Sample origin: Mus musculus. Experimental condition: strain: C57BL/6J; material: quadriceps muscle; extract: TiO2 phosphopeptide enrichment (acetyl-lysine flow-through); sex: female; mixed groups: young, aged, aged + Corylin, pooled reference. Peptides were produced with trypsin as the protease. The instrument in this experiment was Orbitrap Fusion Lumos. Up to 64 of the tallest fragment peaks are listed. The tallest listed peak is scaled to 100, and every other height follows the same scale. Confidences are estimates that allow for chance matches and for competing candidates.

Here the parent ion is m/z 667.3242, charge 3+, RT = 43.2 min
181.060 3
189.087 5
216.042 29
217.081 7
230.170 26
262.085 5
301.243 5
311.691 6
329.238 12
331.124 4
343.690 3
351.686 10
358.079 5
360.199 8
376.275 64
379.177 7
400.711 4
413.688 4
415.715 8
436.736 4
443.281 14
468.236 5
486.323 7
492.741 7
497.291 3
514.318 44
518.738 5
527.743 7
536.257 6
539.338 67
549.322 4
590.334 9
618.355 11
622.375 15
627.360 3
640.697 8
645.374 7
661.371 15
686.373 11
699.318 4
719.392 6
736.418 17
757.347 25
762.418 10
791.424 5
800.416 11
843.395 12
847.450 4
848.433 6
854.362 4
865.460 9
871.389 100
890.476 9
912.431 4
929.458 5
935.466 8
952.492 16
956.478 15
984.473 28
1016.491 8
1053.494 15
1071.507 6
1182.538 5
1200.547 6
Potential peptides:
* [+229.1629]-VNAY[+79.9663]NISENM[+15.9949]YK[+229.1629] - 99%
Modifications: a TMT 6/10/11-plex tag on the N-terminus, phosphorylation on Y4, oxidation on M10 and a TMT 6/10/11-plex tag on K12
Molecular formula: C79[13C]8H137N18[15N]2O29PS
Intensity explained: 77%
Backbone bonds with an ion: 11 of 11
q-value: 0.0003
Neutral mass: 1998.951 Da
Fragment ions:
189.087 int. SE-CO
216.042 imm Y(ph)
217.081 int. SE
230.170 cleaved tag
262.085 int. NM[+15.9949]
301.243 a1
311.691 y3-CH4SO 2+
329.238 b1
331.124 int. SEN
343.690 y3 2+
358.079 int. Y[+79.9663]N
376.275 y1
400.711 y4 2+
443.281 b2
486.323 a3
497.291 b3-NH3
514.318 b3
539.338 y2
622.375 y3-CH4SO
686.373 y3
736.418 y4-CH4SO
757.347 b4
800.416 y4
843.395 a5
854.362 b5-NH3
865.460 y5-CH4SO
871.389 b5
912.431 y5-NH3
929.458 y5
952.492 y6-CH4SO
956.478 a6
984.473 b6
1016.491 y6
1053.494 b7-H2O
1071.507 b7
1182.538 b8-H2O
1200.547 b8